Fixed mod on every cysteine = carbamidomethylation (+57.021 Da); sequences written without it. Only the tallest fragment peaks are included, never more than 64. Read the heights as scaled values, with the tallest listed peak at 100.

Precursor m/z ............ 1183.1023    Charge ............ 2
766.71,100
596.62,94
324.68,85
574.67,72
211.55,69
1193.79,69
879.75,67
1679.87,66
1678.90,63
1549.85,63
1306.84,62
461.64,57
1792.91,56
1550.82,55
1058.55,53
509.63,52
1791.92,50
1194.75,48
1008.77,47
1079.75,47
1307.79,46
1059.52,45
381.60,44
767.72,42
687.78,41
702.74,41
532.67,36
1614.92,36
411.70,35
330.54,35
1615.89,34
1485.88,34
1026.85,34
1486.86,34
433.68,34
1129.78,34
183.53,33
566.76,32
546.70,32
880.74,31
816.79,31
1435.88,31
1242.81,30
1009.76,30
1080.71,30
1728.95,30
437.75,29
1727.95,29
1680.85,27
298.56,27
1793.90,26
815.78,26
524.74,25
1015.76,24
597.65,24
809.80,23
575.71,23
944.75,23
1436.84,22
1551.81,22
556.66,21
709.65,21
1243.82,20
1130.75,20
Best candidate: YSPLLLENELNAELGLSGASM(ox)K (confidence 99%)
Modified residues: oxidation on M21; Error: +0.7 ppm; Backbone bonds with an ion: 15 of 21; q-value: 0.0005; Precursor neutral mass: 2364.190 Da; Order not fixed by the main ion series: Y1-L4, G18-A19, S20-K22
Fragment ions:
381.60: y3
509.63: y5
596.62: y6
709.65: y7
766.71: y8
879.75: y9
1008.77: y10
1079.75: y11
1193.79: y12
1306.84: y13
1435.88: y14
1549.85: y15
1678.90: y16
1791.92: y17
461.64: b4
574.67: b5
687.78: b6
816.79: b7
330.54: b3-H2O
556.66: b5-H2O
575.71: b5+i
597.65: y6+i
767.72: y8+i
880.74: y9+i
1009.76: y10+i
1080.71: y11+i
1194.75: y12+i
1307.79: y13+i
1436.84: y14+i
1550.82: y15+i
1679.87: y16+i
1792.91: y17+i

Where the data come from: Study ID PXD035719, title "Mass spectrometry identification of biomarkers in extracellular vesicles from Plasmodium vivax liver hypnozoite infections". Recorded for this sample: material: plasma extracellular vesicles. Enzyme: trypsin. Instrument: Orbitrap Fusion Lumos (fragmentation by HCD). Expect fragment mass errors of up to 0.5 m/z.